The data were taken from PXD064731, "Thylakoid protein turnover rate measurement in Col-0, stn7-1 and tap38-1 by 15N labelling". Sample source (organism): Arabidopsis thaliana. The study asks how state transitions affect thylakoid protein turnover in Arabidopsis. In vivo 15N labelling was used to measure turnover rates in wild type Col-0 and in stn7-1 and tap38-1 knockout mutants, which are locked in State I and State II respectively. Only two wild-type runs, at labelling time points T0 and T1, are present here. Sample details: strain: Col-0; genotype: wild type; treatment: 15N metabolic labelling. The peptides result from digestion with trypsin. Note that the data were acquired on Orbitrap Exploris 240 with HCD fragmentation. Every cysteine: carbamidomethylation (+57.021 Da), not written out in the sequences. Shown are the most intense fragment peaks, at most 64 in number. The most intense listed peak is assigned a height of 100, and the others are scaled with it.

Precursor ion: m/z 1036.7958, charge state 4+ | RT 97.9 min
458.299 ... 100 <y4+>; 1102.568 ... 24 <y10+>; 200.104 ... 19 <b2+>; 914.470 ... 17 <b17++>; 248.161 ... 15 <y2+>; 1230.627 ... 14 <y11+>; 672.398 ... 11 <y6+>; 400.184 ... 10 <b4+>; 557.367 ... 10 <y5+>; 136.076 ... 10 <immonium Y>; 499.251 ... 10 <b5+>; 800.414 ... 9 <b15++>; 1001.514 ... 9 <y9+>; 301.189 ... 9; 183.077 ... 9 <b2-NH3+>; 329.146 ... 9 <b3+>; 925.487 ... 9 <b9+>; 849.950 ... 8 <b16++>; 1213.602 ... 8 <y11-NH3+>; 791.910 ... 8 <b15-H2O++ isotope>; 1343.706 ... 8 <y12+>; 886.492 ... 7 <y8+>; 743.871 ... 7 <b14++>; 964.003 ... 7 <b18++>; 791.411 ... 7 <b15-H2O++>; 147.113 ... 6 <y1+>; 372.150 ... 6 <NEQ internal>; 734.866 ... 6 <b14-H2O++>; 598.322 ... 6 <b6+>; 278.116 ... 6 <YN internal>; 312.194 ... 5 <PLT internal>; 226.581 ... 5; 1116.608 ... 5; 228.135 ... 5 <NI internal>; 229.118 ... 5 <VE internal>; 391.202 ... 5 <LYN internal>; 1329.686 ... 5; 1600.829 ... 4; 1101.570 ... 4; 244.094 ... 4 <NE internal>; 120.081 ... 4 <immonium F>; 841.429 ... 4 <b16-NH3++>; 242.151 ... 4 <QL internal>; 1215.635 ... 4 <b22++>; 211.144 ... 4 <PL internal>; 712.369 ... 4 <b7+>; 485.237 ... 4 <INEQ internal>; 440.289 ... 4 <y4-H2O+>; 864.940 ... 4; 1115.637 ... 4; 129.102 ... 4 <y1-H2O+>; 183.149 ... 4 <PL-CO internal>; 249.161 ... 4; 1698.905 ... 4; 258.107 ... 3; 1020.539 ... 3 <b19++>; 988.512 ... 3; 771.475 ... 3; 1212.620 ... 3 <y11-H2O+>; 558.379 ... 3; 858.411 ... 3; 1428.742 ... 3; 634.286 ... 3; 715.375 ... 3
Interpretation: AQEAVVNGRPFSETLVEVLYNINEQLQTDDVDVPLTK (99%)
PTMs: none; Elemental formula: C182H291N47O63; Precursor error: +12.8 ppm; Matched intensity: 86%; Precursor neutral mass: 4143.154 Da; Order taken from the database: A1-Q2, G8-R9, P10-T14, Y20-I22, N23-Q25, D30-V31, P34-L35